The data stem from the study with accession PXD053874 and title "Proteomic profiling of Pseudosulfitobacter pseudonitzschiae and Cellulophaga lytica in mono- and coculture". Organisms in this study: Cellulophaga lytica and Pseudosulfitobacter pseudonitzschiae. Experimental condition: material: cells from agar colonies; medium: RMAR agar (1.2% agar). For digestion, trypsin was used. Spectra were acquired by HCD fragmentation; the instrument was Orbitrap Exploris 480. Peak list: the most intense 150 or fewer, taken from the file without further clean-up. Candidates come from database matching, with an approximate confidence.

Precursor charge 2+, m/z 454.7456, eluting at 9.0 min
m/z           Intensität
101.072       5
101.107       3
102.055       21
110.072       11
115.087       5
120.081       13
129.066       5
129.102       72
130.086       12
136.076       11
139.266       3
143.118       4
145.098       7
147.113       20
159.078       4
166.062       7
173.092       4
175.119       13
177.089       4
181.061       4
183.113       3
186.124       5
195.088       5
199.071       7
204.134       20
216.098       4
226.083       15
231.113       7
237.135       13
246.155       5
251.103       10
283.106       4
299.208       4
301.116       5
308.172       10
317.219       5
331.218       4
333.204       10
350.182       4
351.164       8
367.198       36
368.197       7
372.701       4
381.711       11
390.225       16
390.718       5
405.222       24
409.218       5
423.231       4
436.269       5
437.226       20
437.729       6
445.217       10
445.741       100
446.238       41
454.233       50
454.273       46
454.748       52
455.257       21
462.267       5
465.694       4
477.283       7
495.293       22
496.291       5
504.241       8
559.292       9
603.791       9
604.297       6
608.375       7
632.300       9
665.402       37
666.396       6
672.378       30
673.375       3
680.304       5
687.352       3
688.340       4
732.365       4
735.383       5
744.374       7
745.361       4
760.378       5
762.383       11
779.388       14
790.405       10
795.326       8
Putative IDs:
- ENGLKYGK: 99%
PTMs: none | Monoisotopic mass: 907.4763 Da | Error: +0.3 ppm | Share of listed intensity explained: 52% | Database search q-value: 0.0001 | Species: Cellulophaga lytica | Neutral mass: 907.477 Da | Residues whose order the peaks leave open: none
Peak annotations: y1 (147.11); y2 (204.13); y3 (367.20); y4 (495.29); y5 (608.38); y6 (665.40); y6^2 (333.20); y7^2 (390.23); b3 (301.12); b7 (762.38); y1-H2O (129.10); y1-NH3 (130.09); y2-H2O (186.12); y4-H2O (477.28); y7-NH3^2 (381.71); b2-H2O (226.08); b3-H2O (283.11); b6-H2O (687.35); b6-NH3 (688.34); b7-H2O (744.37); b7-NH3 (745.36); a1 (102.06); a2 (216.10); parent-H2O^2 (445.74); parent^2 (454.75); internal GLK (299.21); imm. K (101.11); imm. Y (136.08); parent-H2O^2+i (446.24)